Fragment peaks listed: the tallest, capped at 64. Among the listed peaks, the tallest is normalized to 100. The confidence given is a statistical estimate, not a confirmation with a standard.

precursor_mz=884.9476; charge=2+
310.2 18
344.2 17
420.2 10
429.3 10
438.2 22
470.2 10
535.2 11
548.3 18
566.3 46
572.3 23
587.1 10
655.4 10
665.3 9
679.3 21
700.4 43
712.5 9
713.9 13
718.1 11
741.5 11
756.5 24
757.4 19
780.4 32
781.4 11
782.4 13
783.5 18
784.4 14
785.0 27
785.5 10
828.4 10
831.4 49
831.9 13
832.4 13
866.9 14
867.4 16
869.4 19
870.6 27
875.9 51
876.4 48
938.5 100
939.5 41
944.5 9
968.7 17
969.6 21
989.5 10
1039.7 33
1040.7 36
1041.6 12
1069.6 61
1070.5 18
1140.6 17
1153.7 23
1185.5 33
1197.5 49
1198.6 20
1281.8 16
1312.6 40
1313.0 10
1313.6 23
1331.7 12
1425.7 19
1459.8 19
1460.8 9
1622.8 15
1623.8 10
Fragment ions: 310.2 -> y_2; 344.2 -> b_3; 420.2 -> y_3-H2O; 429.3 -> a_4; 438.2 -> y_3; 535.2 -> y_9++; 548.3 -> y_4-H2O; 566.3 -> y_4; 572.3 -> b_5; 679.3 -> y_5; 700.4 -> b_7; 780.4 -> y_6; 781.4 -> y_6 13C; 828.4 -> y_15++; 831.4 -> b_8; 875.9 -> prec-H2O++; 938.5 -> y_8; 939.5 -> y_8 13C; 989.5 -> b_10; 1069.6 -> y_9; 1070.5 -> y_9 13C; 1140.6 -> y_10; 1185.5 -> b_12-H2O; 1197.5 -> y_11; 1198.6 -> y_11 13C; 1312.6 -> y_12; 1331.7 -> b_13; 1425.7 -> y_13; 1459.8 -> b_14; 1460.8 -> b_14 13C; 1622.8 -> b_15; 1623.8 -> b_15 13C
Top candidate: IMVIDGAMGTTIQQYK
How sure: 99%
Molecular formula: C77H129N19O24S2
Monoisotopic mass: 1767.8899 Da
Precursor error: -5.2 ppm
Bond coverage: 13 of 15
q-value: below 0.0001
Protein's organism: Prymnesium parvum
Precursor neutral mass: 1767.881 Da
Residues whose order the peaks leave open: M2-V3, G9-T10

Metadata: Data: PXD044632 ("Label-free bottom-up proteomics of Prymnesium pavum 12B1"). Sampled organism(s): Prymnesium parvum. The sample: strain: 12B1; material: lyophilized cell pellet; extract: tryptic peptides (urea/SDS lysate). enzyme=trypsin. The fragmentation method was CID, and the measurements were made on Orbitrap Fusion. Expect fragment mass errors of up to 0.5 m/z.